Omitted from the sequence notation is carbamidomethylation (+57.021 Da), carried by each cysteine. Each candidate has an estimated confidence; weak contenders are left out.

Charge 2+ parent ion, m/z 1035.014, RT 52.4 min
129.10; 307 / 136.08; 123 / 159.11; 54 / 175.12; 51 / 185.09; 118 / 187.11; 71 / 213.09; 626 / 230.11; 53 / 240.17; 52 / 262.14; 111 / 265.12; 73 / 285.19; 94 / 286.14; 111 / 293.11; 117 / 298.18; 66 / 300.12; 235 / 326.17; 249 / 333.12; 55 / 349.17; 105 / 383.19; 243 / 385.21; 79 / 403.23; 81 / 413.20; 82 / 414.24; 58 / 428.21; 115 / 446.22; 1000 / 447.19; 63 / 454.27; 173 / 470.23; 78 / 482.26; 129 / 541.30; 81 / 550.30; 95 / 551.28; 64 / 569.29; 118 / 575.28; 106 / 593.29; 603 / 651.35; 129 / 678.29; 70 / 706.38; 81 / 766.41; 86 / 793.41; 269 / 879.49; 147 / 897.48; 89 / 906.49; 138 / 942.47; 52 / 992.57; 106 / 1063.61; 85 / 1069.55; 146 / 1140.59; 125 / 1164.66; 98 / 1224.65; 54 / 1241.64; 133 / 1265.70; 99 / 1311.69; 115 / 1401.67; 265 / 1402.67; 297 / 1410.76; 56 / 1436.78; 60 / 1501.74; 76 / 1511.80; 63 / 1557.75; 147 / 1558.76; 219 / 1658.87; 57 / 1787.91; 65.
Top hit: VSPDLGVCTAYLSIFPSDK
ID confidence: 0.99
Mods: only the fixed ones
Formula: C93H145N21O30S
Matched intensity: 73%
Source protein: Ribosome-binding factor A (rbfA, A0A0H5BJJ1)
Position in protein: 40-58
Precursor neutral mass: 2068.013 Da
Marked peaks: y1-H2O (129.10), imm Y (136.08), a2 (159.11), internal-SP (185.09), b2 (187.11), internal-PD (213.09), y2 (262.14), internal-DLG (286.14), internal-SPD (300.12), internal-PDL (326.17), internal-CTA (333.12), y3 (349.17), internal-PDLG (383.19), internal-DLGV (385.21), internal-SPDL (413.20), y4-H2O (428.21), y4 (446.22), internal-FPSD (447.19), internal-PDLGV (482.26), a6 (541.30), b6-H2O (551.28), b6 (569.29), y5-H2O (575.28), y5 (593.29), y6 (706.38), y7 (793.41), y8 (906.49), y9 (1069.55), y10 (1140.59), y11 (1241.64), y12 (1401.67), y12+i (1402.67), y14 (1557.75), y14+i (1558.76)
Probably co-isolated: YEYNSM[Oxidation]TTAILSYVLER (2+, m/z 1035.00): y1 (175.12), b2 (293.11), y6 (766.41), y7 (879.49), y8 (992.57), y9 (1063.61), y10 (1164.66), y11 (1265.70)

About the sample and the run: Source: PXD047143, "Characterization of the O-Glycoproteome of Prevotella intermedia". Sample species: Prevotella intermedia ATCC 25611 = DSM 20706. The sample: strain: ATCC 25611. Protease for the digest: trypsin. The instrument used was Orbitrap Fusion Lumos.